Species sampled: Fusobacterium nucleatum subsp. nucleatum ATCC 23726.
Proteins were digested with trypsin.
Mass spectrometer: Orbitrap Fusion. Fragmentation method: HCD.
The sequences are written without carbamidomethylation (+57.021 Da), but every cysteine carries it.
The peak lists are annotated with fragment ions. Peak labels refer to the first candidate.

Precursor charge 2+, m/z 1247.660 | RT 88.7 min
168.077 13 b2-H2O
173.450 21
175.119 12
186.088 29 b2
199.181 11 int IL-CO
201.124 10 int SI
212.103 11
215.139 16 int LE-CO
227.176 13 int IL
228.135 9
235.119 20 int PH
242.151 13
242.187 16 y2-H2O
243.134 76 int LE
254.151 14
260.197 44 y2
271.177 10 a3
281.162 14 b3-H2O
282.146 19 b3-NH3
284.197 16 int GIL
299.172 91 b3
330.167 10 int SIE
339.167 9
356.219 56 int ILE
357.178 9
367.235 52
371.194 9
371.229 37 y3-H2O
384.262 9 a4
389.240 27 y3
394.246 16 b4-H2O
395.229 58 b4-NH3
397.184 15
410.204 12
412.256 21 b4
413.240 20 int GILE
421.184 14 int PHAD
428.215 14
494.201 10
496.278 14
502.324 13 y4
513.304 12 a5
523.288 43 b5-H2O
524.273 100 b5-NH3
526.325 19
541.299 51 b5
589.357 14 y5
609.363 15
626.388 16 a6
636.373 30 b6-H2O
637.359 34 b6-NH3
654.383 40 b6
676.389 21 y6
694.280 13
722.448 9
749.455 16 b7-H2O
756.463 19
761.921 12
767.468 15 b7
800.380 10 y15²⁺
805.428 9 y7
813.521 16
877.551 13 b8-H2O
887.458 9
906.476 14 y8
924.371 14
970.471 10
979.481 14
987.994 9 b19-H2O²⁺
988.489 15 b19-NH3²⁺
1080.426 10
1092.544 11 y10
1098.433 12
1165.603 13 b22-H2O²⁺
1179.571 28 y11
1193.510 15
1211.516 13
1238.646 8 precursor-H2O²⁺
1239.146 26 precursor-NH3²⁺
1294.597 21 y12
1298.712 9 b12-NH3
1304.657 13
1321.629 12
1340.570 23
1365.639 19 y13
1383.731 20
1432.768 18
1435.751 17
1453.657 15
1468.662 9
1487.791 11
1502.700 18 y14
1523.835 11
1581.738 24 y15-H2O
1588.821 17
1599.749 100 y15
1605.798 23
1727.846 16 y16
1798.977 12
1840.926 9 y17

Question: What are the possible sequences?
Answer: QGILELIKPHADSGETESSIELK
Confidence: confident
Competing matches: none

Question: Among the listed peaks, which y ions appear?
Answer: y2, y3, y4, y5, y6, y7, y8, y10, y11, y12, y13, y14, y15, y16 and y17.